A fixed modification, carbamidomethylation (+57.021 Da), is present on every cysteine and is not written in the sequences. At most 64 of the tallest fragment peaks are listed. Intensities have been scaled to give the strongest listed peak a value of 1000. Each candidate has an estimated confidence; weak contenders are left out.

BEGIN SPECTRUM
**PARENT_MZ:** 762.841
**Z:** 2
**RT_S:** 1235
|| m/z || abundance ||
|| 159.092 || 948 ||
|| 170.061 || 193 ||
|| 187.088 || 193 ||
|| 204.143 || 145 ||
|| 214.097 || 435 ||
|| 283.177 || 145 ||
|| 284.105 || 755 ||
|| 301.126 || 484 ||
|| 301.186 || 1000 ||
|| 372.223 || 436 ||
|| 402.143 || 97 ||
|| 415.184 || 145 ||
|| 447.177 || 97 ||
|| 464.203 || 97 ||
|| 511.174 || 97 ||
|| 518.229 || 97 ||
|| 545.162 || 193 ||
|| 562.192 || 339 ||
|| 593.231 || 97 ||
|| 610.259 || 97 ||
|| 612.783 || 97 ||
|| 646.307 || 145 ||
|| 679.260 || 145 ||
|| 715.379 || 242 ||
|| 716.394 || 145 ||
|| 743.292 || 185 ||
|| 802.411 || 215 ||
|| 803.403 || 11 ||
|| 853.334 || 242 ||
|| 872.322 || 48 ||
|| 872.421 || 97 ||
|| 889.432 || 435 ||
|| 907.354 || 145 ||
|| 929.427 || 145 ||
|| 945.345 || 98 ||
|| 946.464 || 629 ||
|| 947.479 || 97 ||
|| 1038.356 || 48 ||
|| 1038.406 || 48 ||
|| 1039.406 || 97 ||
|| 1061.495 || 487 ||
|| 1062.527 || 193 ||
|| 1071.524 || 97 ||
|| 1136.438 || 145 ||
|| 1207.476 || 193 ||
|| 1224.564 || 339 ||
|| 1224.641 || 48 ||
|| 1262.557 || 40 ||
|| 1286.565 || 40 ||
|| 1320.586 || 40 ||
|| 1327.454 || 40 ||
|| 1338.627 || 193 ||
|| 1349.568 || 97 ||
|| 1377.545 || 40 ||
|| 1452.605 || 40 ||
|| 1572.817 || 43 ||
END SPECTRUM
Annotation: W immonium = 159.092; y_3-H2O = 283.177; b_2-NH3 = 284.105; b_2 = 301.126; y_3 = 301.186; y_4 = 372.223; b_3-NH3 = 447.177; b_3 = 464.203; b_4-NH3 = 562.192; y_12 2+ = 612.783; y_7 = 715.379; y_8 = 802.411; y_9-NH3 = 872.421; y_9 = 889.432; y_10-NH3 = 929.427; y_10 = 946.464; y_11 = 1061.495; b_10-NH3 = 1136.438; b_11-NH3 = 1207.476; y_12 = 1224.564; y_13-H2O = 1320.586
Candidates:
- WNYDGSSTNQAPGK (very strong, 99%)
Mods: none | Chemical formula: C65H93N19O24 | Theoretical neutral mass: 1523.6641 Da | Share of listed intensity explained: 64% | Cleavages seen: 8 of 13 | Protein match: Glutamine synthetase (LOC101499849, A0A1S2Z0C0) | Position in protein: 53-66 | Species: Cicer arietinum | Observed mass: 1523.667 Da

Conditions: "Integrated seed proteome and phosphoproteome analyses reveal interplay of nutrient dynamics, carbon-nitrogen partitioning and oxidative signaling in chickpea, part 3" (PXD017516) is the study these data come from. Origin (species): Cicer arietinum. Proteins were proteolysed with trypsin. Acquired on TripleTOF 6600.